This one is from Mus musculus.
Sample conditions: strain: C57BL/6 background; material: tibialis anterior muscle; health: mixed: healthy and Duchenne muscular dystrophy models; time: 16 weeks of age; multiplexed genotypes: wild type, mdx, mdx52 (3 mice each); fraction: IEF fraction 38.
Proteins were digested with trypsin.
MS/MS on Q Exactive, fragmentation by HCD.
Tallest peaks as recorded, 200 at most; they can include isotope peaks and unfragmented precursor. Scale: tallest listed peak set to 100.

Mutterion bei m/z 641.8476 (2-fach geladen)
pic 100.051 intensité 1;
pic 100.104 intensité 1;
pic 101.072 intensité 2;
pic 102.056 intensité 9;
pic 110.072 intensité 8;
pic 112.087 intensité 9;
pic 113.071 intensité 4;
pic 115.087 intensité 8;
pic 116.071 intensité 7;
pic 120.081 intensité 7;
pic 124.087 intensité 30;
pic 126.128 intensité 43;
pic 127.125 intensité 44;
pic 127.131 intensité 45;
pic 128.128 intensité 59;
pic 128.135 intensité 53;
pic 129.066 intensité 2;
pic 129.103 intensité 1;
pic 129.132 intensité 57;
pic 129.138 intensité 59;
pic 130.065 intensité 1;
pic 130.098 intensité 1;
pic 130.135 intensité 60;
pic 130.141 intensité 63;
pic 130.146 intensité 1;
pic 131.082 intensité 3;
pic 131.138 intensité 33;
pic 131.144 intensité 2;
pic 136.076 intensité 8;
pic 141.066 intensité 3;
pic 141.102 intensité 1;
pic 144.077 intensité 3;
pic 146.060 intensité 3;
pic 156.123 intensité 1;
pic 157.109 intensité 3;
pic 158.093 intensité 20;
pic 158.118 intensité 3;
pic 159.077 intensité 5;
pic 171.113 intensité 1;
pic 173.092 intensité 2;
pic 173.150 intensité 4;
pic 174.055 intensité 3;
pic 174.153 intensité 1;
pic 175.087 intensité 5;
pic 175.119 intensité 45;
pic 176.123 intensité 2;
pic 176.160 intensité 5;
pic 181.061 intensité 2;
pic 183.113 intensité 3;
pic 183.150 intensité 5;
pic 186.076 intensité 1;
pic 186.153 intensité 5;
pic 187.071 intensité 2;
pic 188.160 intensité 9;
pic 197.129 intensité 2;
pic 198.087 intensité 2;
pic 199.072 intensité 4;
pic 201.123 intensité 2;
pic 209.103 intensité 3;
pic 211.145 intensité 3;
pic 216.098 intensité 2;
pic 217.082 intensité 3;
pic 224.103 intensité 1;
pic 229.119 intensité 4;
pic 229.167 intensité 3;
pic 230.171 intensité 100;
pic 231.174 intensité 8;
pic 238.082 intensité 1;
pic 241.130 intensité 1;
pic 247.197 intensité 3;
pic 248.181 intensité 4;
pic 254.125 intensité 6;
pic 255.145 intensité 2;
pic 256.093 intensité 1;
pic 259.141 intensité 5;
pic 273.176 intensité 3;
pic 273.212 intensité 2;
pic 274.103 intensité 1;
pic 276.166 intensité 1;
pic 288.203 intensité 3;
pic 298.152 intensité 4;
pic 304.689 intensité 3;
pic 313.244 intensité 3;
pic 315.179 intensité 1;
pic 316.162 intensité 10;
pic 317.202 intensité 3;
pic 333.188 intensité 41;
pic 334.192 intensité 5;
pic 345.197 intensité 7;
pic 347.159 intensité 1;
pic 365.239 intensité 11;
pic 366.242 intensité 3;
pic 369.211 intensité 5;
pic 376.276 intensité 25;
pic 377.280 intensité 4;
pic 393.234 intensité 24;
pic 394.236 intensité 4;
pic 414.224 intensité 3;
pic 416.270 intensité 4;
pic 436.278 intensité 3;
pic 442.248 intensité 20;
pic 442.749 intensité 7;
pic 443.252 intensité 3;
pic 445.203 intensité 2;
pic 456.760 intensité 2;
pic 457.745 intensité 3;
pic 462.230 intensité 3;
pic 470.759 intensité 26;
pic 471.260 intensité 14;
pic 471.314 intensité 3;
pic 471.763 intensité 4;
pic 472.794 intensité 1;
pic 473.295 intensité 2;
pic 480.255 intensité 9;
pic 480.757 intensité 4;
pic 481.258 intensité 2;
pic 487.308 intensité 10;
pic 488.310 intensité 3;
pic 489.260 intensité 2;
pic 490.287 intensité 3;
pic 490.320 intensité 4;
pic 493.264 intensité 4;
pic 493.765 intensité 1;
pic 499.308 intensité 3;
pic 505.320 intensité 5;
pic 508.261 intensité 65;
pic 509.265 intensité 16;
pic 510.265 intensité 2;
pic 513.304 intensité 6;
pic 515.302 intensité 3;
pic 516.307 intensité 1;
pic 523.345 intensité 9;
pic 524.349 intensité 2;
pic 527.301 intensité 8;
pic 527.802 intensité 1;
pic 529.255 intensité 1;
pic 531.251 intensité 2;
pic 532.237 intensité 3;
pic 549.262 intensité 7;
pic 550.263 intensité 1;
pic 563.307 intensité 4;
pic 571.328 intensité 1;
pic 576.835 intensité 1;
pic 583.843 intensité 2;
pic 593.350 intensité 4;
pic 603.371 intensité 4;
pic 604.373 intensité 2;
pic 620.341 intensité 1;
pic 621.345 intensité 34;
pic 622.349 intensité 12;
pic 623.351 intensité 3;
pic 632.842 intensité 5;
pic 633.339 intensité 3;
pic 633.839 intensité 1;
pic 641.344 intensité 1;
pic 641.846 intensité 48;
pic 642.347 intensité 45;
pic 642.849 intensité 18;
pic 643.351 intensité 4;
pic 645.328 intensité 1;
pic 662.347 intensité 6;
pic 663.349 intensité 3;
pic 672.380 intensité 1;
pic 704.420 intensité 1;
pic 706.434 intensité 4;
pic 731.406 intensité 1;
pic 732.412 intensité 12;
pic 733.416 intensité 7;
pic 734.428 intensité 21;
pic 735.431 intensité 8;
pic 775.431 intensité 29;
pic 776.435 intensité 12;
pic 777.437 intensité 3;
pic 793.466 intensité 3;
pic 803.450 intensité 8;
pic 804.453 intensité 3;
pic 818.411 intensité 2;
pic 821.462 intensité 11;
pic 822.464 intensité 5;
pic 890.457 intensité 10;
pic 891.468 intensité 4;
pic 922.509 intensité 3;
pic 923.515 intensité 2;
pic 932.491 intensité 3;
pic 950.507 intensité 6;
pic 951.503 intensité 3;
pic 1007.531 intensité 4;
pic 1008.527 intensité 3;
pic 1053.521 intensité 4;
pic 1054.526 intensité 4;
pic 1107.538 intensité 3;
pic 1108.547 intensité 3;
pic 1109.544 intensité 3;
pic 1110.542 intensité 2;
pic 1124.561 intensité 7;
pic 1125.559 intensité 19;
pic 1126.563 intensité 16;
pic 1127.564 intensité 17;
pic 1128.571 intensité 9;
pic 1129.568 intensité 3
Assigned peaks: 175.119 (y1 +R), 276.166 (y2 +T), 333.188 (y3 +G), 462.230 (y4 +E), 549.262 (y5 +S), 662.347 (y6 +L), 775.431 (y7 +L), 890.457 (y8 +D), 393.234 (b1 +[TMT6plex]-Y), 508.261 (b2 +D), 621.345 (b3 +L), 734.428 (b4 +L), 821.462 (b5 +S), 950.507 (b6 +E), 1007.531 (b7 +G), 157.109 (y1-H2O), 158.093 (y1-NH3), 259.141 (y2-NH3), 315.179 (y3-H2O), 316.162 (y3-NH3), 445.203 (y4-NH3), 531.251 (y5-H2O), 532.237 (y5-NH3), 803.450 (b5-H2O), 932.491 (b6-H2O), 365.239 (a1), 593.350 (a3), 706.434 (a4), 793.466 (a5), 922.509 (a6), 632.842 (parent-H2O 2+), 641.846 (parent 2+), 131.082 (int GT-CO), 141.066 (int GT-H2O), 159.077 (int GT), 183.113 (int LS-H2O), 187.071 (int EG), 199.072 (int SE-H2O), 201.123 (int LS), 217.082 (int SE), 229.119 (int DL), 256.093 (int SEG-H2O), 274.103 (int SEG), 443.252 (int LLSE), 102.056 (E immonium), 112.087 (R-NH3 immonium), 136.076 (Y immonium), 230.171 (cleaved tag), 126.128 (reporter ion), 127.125 (reporter ion), 127.131 (reporter ion), 128.128 (reporter ion), 128.135 (reporter ion), 129.132 (reporter ion), 129.138 (reporter ion), 130.135 (reporter ion), 130.141 (reporter ion), 130.146 (reporter ion), 131.138 (reporter ion), 131.144 (reporter ion), 176.123 (y1 isotope), 231.174 (cleaved tag isotope), 334.192 (y3 isotope), 366.242 (a1 isotope), 394.236 (b1 isotope), 509.265 (b2 isotope), 510.265 (b2 2nd isotope), 550.263 (y5 isotope), 622.349 (b3 isotope), 623.351 (b3 2nd isotope), 633.339 (parent-H2O 2+ isotope), 633.839 (parent-H2O 2+ 2nd isotope), 642.347 (parent 2+ isotope), 642.849 (parent 2+ 2nd isotope), 643.351 (parent 2+ 3rd isotope), 663.349 (y6 isotope), 735.431 (b4 isotope), 776.435 (y7 isotope), 777.437 (y7 2nd isotope), 804.453 (b5-H2O isotope), 822.464 (b5 isotope), 891.468 (y8 isotope), 923.515 (a6 isotope), 951.503 (b6 isotope), 1008.527 (b7 isotope)
Peptide call: [TMT6plex]-YDLLSEGTR
Confidence in the match: 0.99
Modifications: a TMT 6/10/11-plex tag on the N-terminus
Calculated mass: 1281.6768 Da
Precursor mass error: +3.0 ppm
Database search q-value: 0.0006
Observed mass: 1281.681 Da